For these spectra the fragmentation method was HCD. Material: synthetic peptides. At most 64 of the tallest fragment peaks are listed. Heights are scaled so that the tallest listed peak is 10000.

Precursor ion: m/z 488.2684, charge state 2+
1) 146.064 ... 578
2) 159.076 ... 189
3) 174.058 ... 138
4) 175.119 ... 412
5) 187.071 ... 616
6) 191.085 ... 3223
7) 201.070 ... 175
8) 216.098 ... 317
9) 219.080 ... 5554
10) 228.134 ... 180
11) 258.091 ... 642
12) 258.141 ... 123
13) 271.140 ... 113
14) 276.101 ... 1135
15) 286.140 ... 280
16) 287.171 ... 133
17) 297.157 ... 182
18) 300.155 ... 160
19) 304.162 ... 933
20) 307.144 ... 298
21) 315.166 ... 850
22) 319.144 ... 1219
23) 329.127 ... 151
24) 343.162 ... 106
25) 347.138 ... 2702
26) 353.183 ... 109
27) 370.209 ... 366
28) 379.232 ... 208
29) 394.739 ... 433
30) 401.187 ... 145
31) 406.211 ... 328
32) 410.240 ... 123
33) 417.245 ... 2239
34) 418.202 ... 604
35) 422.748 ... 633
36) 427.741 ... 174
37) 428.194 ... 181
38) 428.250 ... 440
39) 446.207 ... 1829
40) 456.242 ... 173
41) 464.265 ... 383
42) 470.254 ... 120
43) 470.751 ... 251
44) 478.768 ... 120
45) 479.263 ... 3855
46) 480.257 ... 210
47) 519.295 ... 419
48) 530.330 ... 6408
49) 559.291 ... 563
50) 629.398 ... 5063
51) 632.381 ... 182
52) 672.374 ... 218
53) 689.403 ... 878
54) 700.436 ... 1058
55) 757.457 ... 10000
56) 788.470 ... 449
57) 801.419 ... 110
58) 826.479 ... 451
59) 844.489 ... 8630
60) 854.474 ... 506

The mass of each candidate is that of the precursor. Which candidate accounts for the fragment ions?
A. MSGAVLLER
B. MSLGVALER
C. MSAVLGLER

Selected: A, MSGAVLLER.

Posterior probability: 0.99
Ion assignments:
m/z 175.119: y(1)
m/z 191.085: a(2)
m/z 201.070: b(2)-H2O
m/z 216.098: int(SGA)
m/z 219.080: b(2)
m/z 228.134: int(GAV)
m/z 258.091: b(3)-H2O
m/z 276.101: b(3)
m/z 304.162: y(2)
m/z 315.166: int(SGAV)
m/z 319.144: a(4)
m/z 329.127: b(4)-H2O
m/z 347.138: b(4)
m/z 379.232: y(7)^2
m/z 417.245: y(3)
m/z 422.748: y(8)^2
m/z 428.194: b(5)-H2O
m/z 446.207: b(5)
m/z 479.263: p-H2O^2
m/z 530.330: y(4)
m/z 559.291: b(6)
m/z 629.398: y(5)
m/z 672.374: b(7)
m/z 700.436: y(6)
m/z 757.457: y(7)
m/z 801.419: b(8)
m/z 826.479: y(8)-H2O
m/z 844.489: y(8)
Another precursor seems to contribute: GEVGLLVC[Carbamidomethyl]K/2 at m/z 487.77, with b(2) 187.071, b(3) 286.140, y(2) 307.144, b(4) 343.162, y(3) 406.211, b(5) 456.242, y(4) 519.295, y(5) 632.381, y(6) 689.403, y(7) 788.470